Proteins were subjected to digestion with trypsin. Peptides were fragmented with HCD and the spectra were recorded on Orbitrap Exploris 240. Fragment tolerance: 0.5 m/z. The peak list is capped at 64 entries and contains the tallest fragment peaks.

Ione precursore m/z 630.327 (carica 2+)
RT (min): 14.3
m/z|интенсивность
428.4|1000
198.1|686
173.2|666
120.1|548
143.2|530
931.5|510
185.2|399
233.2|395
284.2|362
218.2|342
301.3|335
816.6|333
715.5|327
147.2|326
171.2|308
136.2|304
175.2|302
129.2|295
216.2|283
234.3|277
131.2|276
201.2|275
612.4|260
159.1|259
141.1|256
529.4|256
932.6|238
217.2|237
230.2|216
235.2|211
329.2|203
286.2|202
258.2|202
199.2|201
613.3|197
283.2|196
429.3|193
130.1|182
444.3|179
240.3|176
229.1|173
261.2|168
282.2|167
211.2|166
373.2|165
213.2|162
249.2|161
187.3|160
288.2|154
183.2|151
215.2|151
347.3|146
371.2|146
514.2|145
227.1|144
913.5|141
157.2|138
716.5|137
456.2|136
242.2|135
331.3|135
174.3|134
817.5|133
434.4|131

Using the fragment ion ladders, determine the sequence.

Precursor (2+) at m/z 630.327: neutral mass 1258.639 Da.

From the C-terminus, the y series, with water plus one proton (19.018) as its origin:
y1 147.2: +128.2 = K/Q
y2 218.2: +71.0 = A
y3 331.3: +113.1 = L/I
y4 428.4: +97.1 = P
y5 529.4: +101.0 = T
y 715.5: +186.1 = a gap, perhaps W, or A + D, or E + G, or S + V
y 816.6: +101.1 = T
y 931.5: +114.9 = D
Interval from the last y ion to the full peptide (MH+): 328.1 = a gap that this step does not resolve

b series read N-terminus first; origin at a proton (1.007):
b2 159.1: +158.1 = a gap, perhaps A + S, or G + T
b3 216.2: +57.1 = G
b4 329.2: +113.0 = L/I
b5 444.3: +115.1 = D

Sequence with mass gaps: {158.1}GLDT{186.1}TPLA(K/Q). Read L as L or I.

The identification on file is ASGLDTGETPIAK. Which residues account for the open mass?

AS accounts for the 158.1 gap (calc. 158.069).
GE accounts for the 186.1 gap (calc. 186.064).
The whole peptide comes to 1258.640 Da, against 1258.639 measured.

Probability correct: 99%
Annotated peaks:
y1-H2O+ 129.2
a2+ 131.2
b2-H2O+ 141.1
y1+ 147.2
b2+ 159.1
b3-H2O+ 198.1
y2-NH3+ 201.2
b3+ 216.2
y2+ 218.2
a4+ 301.3
b4+ 329.2
y3+ 331.3
y4+ 428.4
y4+ 13C 429.3
b5+ 444.3
y5+ 529.4
y7+ 715.5
y7+ 13C 716.5
y8+ 816.6
y8+ 13C 817.5
y9+ 931.5
y9+ 13C 932.6